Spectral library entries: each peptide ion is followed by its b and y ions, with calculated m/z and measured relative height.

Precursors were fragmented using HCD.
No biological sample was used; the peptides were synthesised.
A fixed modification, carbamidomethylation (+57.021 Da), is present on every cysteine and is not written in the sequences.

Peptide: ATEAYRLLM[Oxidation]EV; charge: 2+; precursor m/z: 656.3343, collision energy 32
1) 918.504 [100] <b8>
2) 1010.534 [97] <y8>
3) 173.092 [96] <b2>
4) 1139.577 [85] <y9>
5) 939.497 [74] <y7>
6) 1065.540 [63] <b9>
7) 394.164 [60] <y3>
8) 692.336 [55] <b6>
9) 302.135 [42] <b3>
10) 805.420 [42] <b7>
11) 776.433 [35] <y6>
12) 373.172 [25] <b4>
13) 118.086 [20] <y1>
14) 247.129 [19] <y2>
15) 1194.582 [19] <b10>
16) 507.248 [10] <y4>
17) 533.273 [8] <b9++>
18) 459.756 [7] <b8++>
19) 403.214 [7] <b7++>
20) 1240.624 [5] <y10>
21) 536.235 [3] <b5>
22) 620.332 [2] <y5>
23) 346.672 [2] <b6++>

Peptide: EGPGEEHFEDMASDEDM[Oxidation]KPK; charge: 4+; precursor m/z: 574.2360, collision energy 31
1) 670.940 [100] <y17+++>
2) 703.291 [50] <y18+++>
3) 483.216 [49] <y8++>
4) 965.424 [44] <y8>
5) 608.919 [44] <y15+++>
6) 284.124 [42] <b3>
7) 634.323 [41] <y5>
8) 518.734 [41] <y9++>
9) 651.933 [38] <y16+++>
10) 244.166 [35] <y2>
11) 147.113 [28] <y1>
12) 763.365 [27] <y6>
13) 878.392 [27] <y7>
14) 779.824 [26] <y13++>
15) 439.700 [24] <y7++>
16) 641.768 [23] <y11++>
17) 382.186 [20] <y6++>
18) 187.071 [19] <b2>
19) 1036.462 [16] <y9>
20) 260.152 [13] <y4++>
21) 317.665 [13] <y5++>
22) 565.904 [13] <y14+++>
23) 584.255 [13] <y10++>
24) 520.218 [12] <y13+++>
25) 519.296 [11] <y4>
26) 706.289 [10] <y12++>
27) 722.298 [8] <y19+++>

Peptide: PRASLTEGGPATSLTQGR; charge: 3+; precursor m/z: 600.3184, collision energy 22
1) 465.754 [100] <y9++>
2) 661.363 [68] <y6>
3) 519.272 [66] <b11++>
4) 461.247 [49] <y4>
5) 869.448 [47] <b9>
6) 762.410 [47] <y7>
7) 569.796 [39] <b12++>
8) 574.331 [25] <y5>
9) 613.312 [24] <b13++>
10) 494.265 [22] <y10++>
11) 483.754 [19] <b10++>
12) 435.227 [16] <b9++>
13) 930.500 [15] <y9>
14) 812.426 [14] <b8>
15) 755.405 [13] <b7>
16) 522.775 [13] <y11++>
17) 360.199 [12] <y3>
18) 669.854 [12] <b14++>
19) 381.709 [11] <y7++>
20) 720.378 [10] <b15++>
21) 833.448 [10] <y8>
22) 378.206 [8] <b7++>
23) 406.717 [8] <b8++>
24) 232.140 [7] <y2>
25) 587.297 [7] <y12++>
26) 1037.537 [5] <b11>
27) 331.185 [4] <y6++>
28) 175.119 [4] <y1>

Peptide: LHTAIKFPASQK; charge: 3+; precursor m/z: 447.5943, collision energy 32
1) 530.293 [100] <y5>
2) 251.150 [58] <b2>
3) 265.650 [48] <y5++>
4) 433.241 [23] <y4>
5) 423.235 [23] <b4>
6) 362.203 [22] <y3>
7) 677.362 [21] <y6>
8) 536.319 [16] <b5>
9) 352.198 [12] <b3>
10) 147.113 [10] <y1>
11) 805.457 [7] <y7>
12) 545.816 [7] <y10++>
13) 339.184 [5] <y6++>
14) 275.171 [5] <y2>
15) 406.245 [5] <b7++>
16) 664.414 [3] <b6>
17) 403.232 [3] <y7++>
18) 614.346 [2] <y11++>
19) 918.541 [2] <y8>
20) 459.774 [2] <y8++>
21) 495.293 [1] <y9++>
22) 989.578 [1] <y9>
23) 811.482 [1] <b7>

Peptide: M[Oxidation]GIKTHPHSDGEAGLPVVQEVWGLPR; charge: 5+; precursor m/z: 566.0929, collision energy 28
1) 717.825 [100] <b14++>
2) 628.357 [55] <y5>
3) 774.367 [48] <b15++>
4) 442.277 [39] <y4>
5) 640.362 [35] <y11++>
6) 872.428 [15] <b17++>
7) 653.796 [14] <b12++>
8) 314.682 [9] <y5++>
9) 272.172 [8] <y2>
10) 1083.595 [7] <y9>
11) 459.879 [6] <b13+++>
12) 727.425 [6] <y6>
13) 689.314 [6] <b13++>
14) 984.526 [5] <y8>
15) 856.468 [5] <y7>
16) 921.962 [5] <b18++>
17) 548.931 [4] <b16+++>
18) 684.350 [4] <b6>
19) 700.677 [4] <b20+++>
20) 478.886 [4] <b14+++>
21) 385.256 [3] <y3>
22) 581.954 [3] <b17+++>
23) 614.977 [3] <b18+++>
24) 175.119 [3] <y1>
25) 318.148 [3] <b3>
26) 516.581 [3] <b15+++>
27) 446.243 [2] <b4>
28) 560.764 [2] <b10++>
29) 589.275 [2] <b11++>
30) 436.200 [2] <b12+++>

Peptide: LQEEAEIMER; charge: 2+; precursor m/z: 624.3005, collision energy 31
1) 1006.451 [100] <y8>
2) 242.150 [35] <b2>
3) 877.408 [32] <y7>
4) 175.119 [27] <y1>
5) 748.366 [26] <y6>
6) 548.286 [16] <y4>
7) 677.329 [14] <y5>
8) 435.202 [6] <y3>
9) 304.162 [5] <y2>
10) 371.193 [4] <b3>

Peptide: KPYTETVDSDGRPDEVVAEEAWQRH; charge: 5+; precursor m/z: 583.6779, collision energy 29
1) 156.077 [100] <y1>
2) 699.319 [93] <y18+++>
3) 720.356 [68] <b6>
4) 660.977 [54] <y17+++>
5) 631.966 [30] <y16+++>
6) 619.309 [29] <b5>
7) 593.624 [26] <y15+++>
8) 697.353 [23] <y5>
9) 626.316 [22] <y4>
10) 513.741 [20] <y8++>
11) 955.438 [17] <y7>
12) 478.223 [15] <y7++>
13) 440.236 [15] <y3>
14) 563.275 [14] <y9++>
15) 826.395 [14] <y6>
16) 732.342 [13] <y19+++>
17) 819.425 [13] <b7>
18) 1026.475 [12] <y8>
19) 226.155 [10] <b2>
20) 934.452 [9] <b8>
21) 490.266 [8] <b4>
22) 312.178 [6] <y2>
23) 413.701 [6] <y6++>
24) 467.729 [5] <b8++>
25) 349.180 [5] <y5++>
26) 677.331 [5] <y11++>
27) 310.158 [4] <b5++>
28) 360.682 [4] <b6++>
29) 389.218 [4] <b3>

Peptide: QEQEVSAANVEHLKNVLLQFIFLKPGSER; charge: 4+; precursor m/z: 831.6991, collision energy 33
1) 545.268 [100] <y5>
2) 904.173 [71] <y24+++>
3) 258.108 [64] <b2>
4) 933.515 [50] <y8>
5) 673.363 [41] <y6>
6) 786.447 [28] <y7>
7) 937.196 [24] <y25+++>
8) 1046.599 [20] <y9>
9) 851.483 [19] <y22+++>
10) 1193.668 [18] <y10>
11) 875.162 [17] <y23+++>
12) 980.210 [15] <y26+++>
13) 523.803 [14] <y9++>
14) 175.119 [13] <y1>
15) 945.054 [13] <y16++>
16) 467.261 [11] <y8++>
17) 386.167 [11] <b3>
18) 1070.125 [10] <y18++>
19) 1321.726 [10] <y11>
20) 713.753 [10] <y18+++>
21) 881.007 [8] <y15++>
22) 515.210 [8] <b4>
23) 1022.896 [8] <y27+++>
24) 661.367 [7] <y11++>
25) 597.338 [7] <y10++>
26) 717.909 [6] <y12++>
27) 1134.647 [6] <y19++>
28) 774.451 [6] <y13++>
29) 337.185 [6] <y6++>
30) 1001.596 [5] <y17++>
31) 823.985 [5] <y14++>
32) 614.278 [4] <b5>
33) 756.767 [4] <y19+++>
34) 1434.810 [4] <y12>
35) 1276.721 [3] <y22++>
36) 789.790 [3] <y20+++>
37) 448.215 [3] <y4>
38) 782.392 [2] <b14++>
39) 668.357 [2] <b18+++>
40) 393.727 [2] <y7++>
41) 225.126 [2] <y6+++>

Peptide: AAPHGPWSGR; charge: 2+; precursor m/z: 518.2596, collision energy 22
1) 447.222 [100] <y8++>
2) 659.326 [15] <y6>
3) 796.385 [5] <y7>
4) 377.193 [5] <b4>
5) 602.305 [4] <y5>
6) 482.741 [4] <y9++>
7) 398.696 [4] <y7++>
8) 434.215 [4] <b5>
9) 893.438 [3] <y8>
10) 143.081 [2] <b2>
11) 232.140 [1] <y2>
12) 175.119 [1] <y1>
13) 240.134 [1] <b3>